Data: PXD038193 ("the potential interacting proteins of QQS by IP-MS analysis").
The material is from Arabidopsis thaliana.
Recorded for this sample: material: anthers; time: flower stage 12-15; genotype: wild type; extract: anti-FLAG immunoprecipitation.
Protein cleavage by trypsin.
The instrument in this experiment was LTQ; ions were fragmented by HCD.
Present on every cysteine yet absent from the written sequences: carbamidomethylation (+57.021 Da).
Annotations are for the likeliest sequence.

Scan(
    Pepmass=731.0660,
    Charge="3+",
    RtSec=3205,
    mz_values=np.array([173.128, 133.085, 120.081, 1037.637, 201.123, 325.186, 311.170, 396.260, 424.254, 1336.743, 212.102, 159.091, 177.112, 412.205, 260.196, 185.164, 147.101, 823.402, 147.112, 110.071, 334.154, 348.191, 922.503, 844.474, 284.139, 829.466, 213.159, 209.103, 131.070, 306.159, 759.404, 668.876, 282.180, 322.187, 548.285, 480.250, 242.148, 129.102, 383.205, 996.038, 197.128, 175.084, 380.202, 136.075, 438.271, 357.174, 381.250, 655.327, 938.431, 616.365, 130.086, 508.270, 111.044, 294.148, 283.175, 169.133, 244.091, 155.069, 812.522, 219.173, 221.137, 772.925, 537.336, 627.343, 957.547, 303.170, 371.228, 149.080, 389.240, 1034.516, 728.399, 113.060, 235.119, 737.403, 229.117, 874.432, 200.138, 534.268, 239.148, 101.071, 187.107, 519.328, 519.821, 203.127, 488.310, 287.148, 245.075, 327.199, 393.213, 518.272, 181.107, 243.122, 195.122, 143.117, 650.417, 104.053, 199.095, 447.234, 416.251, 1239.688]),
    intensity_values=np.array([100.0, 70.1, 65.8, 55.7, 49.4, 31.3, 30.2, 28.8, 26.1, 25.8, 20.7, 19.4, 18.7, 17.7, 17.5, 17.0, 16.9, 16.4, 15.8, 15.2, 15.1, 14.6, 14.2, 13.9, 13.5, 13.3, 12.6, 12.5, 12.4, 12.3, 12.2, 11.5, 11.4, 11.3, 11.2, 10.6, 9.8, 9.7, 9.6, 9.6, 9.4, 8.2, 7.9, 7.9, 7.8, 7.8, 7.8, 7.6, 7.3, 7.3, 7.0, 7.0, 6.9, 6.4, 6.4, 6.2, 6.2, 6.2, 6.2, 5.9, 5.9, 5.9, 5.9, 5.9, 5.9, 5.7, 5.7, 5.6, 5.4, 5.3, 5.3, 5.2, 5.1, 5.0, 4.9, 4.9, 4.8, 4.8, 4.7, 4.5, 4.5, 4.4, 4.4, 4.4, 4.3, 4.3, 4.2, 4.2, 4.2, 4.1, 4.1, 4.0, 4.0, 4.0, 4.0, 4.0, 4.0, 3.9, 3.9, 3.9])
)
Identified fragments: 147.112 y1, 260.196 y2, 389.240 y3, 195.122 y3++, 488.310 y4, 616.365 y5, 844.474 y7, 1239.688 y12, 1336.743 y13, 668.876 y13++, 737.403 y14++, 772.925 y15++, 829.466 y16++, 922.503 y17++, 996.038 y18++, 201.123 b2, 348.191 b3, 534.268 b4, 129.102 y1-H2O, 130.086 y1-NH3, 371.228 y3-H2O, 728.399 y14-H2O++, 173.128 a2, 212.102 int(PGG), 282.180 int(PAI), 322.187 int(IAH), 357.174 int(LDQ), 518.272 int(FWIA), 101.071 imm(Q), 110.071 imm(H), 120.081 imm(F), 159.091 imm(W)
Assignment: SLFWIAHPGGPAILDQVEIK
Estimated confidence: very high, 99%
Molecular formula: C104H159N25O27
Theoretical neutral mass: 2190.1837 Da
Precursor mass error: -3.4 ppm
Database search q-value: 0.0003
Peptide ends: one end was not made by the enzyme